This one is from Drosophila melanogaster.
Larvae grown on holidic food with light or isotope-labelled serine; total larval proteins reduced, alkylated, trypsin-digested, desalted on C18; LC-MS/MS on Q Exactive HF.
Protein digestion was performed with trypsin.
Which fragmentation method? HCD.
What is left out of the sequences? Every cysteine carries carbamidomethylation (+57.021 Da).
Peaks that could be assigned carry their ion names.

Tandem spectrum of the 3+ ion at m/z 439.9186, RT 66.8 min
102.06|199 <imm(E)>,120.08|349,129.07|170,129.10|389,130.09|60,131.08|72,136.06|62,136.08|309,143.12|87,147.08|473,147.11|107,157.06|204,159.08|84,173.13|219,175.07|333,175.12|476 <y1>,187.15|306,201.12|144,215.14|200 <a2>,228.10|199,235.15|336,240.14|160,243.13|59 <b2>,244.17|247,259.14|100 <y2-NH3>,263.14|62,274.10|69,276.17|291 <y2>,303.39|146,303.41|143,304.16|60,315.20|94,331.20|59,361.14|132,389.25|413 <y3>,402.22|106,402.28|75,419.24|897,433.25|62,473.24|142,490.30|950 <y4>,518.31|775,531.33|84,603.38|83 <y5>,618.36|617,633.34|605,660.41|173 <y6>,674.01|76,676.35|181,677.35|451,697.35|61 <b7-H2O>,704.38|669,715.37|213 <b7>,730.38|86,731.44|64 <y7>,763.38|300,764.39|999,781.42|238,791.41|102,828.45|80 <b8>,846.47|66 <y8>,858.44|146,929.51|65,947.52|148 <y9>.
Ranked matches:
#1 IEKTDAGLTITR (0.99)
Formula: C56H100N16O20; Mass error: +3.0 ppm; Bonds covered: 10 of 11; Protein's organism: Drosophila melanogaster; Order taken from the database: I1-E2